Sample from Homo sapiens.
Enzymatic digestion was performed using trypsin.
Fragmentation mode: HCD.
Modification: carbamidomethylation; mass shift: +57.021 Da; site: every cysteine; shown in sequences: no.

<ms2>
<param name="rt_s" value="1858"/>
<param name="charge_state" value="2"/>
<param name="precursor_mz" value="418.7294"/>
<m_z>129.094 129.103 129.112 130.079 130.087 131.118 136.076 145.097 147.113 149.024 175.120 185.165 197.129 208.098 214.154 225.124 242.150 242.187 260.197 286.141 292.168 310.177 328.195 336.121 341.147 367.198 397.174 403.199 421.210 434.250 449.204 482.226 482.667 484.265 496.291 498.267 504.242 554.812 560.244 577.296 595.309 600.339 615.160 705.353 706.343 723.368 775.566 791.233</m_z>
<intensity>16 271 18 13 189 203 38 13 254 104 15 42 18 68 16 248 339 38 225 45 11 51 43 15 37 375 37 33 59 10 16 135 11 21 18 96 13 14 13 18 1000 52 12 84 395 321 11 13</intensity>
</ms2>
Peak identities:
595.309 → y5+
706.343 → y6-NH3+
367.198 → y3+
242.150 → b2+
723.368 → y6+
129.103 → y1-H2O+
147.113 → y1+
225.124 → b2-NH3+
130.087 → y1-NH3+
482.226 → y4+
310.177 → y2+
286.141 → LN(+0.98)G internal
136.076 → imm. Y
449.204 → LN(+0.98)GY internal
214.154 → a2+
336.121 → N(+0.98)GY internal
292.168 → y2-H2O+
Best match: IQLN(+0.98)GYK
How sure: 0.99
Other candidates: n/a
PTMs: deamidation on N4
Elemental formula: C38H61N9O12
Calculated monoisotopic mass: 835.4440 Da
Mass error: +0.3 ppm
Explained intensity: 73%
Bond coverage: 6 of 6
Neutral mass: 835.444 Da
Stretches of unproven order: none